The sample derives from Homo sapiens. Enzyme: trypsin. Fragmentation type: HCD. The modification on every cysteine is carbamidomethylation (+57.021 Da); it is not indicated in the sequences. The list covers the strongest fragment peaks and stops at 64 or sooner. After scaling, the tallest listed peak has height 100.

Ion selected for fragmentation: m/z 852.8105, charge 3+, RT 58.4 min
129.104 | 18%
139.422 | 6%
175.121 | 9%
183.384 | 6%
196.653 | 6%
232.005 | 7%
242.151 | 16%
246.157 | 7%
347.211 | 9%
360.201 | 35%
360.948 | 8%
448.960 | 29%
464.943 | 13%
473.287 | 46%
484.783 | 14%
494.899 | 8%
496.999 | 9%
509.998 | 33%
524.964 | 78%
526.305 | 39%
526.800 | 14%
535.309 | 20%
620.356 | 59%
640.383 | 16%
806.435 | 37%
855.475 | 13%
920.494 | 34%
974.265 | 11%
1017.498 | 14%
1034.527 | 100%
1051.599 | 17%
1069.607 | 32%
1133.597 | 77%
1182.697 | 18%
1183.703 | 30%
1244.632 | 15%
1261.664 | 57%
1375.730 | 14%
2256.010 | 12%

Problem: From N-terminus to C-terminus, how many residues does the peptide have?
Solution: Peptide length = 22 residues.

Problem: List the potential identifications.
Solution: KQIAAQTNLTLLQVNNWFINAR
How sure: near certain, 99%

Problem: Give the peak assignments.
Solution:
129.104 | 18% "n/a"
139.422 | 6% "n/a"
175.121 | 9% "y(1)"
183.384 | 6% "n/a"
196.653 | 6% "n/a"
232.005 | 7% "n/a"
242.151 | 16% "internal QI"
246.157 | 7% "y(2)"
347.211 | 9% "n/a"
360.201 | 35% "y(3)"
360.948 | 8% "n/a"
448.960 | 29% "n/a"
464.943 | 13% "n/a"
473.287 | 46% "y(4)"
484.783 | 14% "b(9)^2"
494.899 | 8% "n/a"
496.999 | 9% "n/a"
509.998 | 33% "n/a"
524.964 | 78% "n/a"
526.305 | 39% "b(10)-18^2"
526.800 | 14% "b(10)-17^2"
535.309 | 20% "b(10)^2"
620.356 | 59% "y(5)"
640.383 | 16% "b(6)"
806.435 | 37% "y(6)"
855.475 | 13% "b(8)"
920.494 | 34% "n/a"
974.265 | 11% "n/a"
1017.498 | 14% "y(8)-17"
1034.527 | 100% "y(8)"
1051.599 | 17% "b(10)-18"
1069.607 | 32% "b(10)"
1133.597 | 77% "y(9)"
1182.697 | 18% "b(11)"
1183.703 | 30% "n/a"
1244.632 | 15% "y(10)-17"
1261.664 | 57% "y(10)"
1375.730 | 14% "n/a"
2256.010 | 12% "n/a"

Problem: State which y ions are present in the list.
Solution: y1, y2, y3, y4, y5, y6, y8, y9 and y10.